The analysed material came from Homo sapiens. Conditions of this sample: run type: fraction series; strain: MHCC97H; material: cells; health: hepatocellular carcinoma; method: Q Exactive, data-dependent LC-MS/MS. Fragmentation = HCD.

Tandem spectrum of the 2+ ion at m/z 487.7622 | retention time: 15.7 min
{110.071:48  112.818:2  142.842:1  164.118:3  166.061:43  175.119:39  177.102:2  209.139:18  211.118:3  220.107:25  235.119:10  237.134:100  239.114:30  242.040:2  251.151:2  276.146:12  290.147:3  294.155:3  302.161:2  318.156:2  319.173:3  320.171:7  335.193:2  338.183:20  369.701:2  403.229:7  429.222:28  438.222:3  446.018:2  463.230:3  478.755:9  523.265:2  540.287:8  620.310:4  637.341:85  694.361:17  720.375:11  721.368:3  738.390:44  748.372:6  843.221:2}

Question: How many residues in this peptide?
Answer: A total of 8 residues.

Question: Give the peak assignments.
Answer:
y1 +R: 175.12
y2 +D: 290.15
y3 +L: 403.23
y4 +H: 540.29
y5 +P: 637.34
y5^2: 319.17
y6 +T: 738.39
y6^2: 369.70
y7^2 +H: 438.22
b2 +VH: 237.13
b3 +T: 338.18
y4-NH3: 523.27
y5-NH3: 620.31
y6-H2O: 720.38
y6-NH3: 721.37
y7-H2O^2: 429.22
b3-H2O: 320.17
a2: 209.14
precursor-H2O^2: 478.76
int. HT-CO: 211.12
int. PH: 235.12
int. HT: 239.11
int. HL: 251.15
int. PHLD: 463.23
imm(H): 110.07

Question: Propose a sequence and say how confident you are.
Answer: VHTPHLDR - 99%